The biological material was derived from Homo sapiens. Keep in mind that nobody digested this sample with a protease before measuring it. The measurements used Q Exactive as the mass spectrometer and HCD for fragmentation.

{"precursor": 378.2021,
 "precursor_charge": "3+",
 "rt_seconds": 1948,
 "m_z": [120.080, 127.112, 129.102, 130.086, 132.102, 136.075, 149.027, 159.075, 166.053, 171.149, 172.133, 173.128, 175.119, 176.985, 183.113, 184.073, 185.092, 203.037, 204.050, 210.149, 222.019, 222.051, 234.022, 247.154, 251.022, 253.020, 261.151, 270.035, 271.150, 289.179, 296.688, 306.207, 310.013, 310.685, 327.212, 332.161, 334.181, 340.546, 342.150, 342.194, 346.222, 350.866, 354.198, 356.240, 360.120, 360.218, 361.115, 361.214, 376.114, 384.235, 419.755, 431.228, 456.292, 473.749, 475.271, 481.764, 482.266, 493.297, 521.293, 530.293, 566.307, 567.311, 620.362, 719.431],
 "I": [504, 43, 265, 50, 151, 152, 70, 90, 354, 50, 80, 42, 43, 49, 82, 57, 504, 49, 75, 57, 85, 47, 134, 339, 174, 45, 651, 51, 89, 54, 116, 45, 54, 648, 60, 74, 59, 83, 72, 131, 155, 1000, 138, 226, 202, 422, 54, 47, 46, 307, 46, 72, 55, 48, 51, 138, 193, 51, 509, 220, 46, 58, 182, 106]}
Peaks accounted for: {"166.053": "y1 +M[Oxidation]", "271.150": "b2 +RN", "384.235": "b3 +L", "521.293": "b4 +H", "261.151": "b4^2", "620.362": "b5 +V", "310.685": "b5^2", "719.431": "b6 +V", "360.218": "b6^2", "475.271": "b8-18^2", "356.240": "a3", "493.297": "a4", "120.080": "imm. F"}
Candidates:
1. RNLHVVFTM[Oxidation] (prob. 99%)
Elemental formula: C50H81N15O13S | Share of listed intensity explained: 40% | Bond coverage: 6 of 8 | From protein: Cytoplasmic dynein 1 heavy chain 1 (DYNC1H1, Q14204) | Residues: 3060-3068 | Protein's organism: Homo sapiens | Precursor neutral mass: 1131.584 Da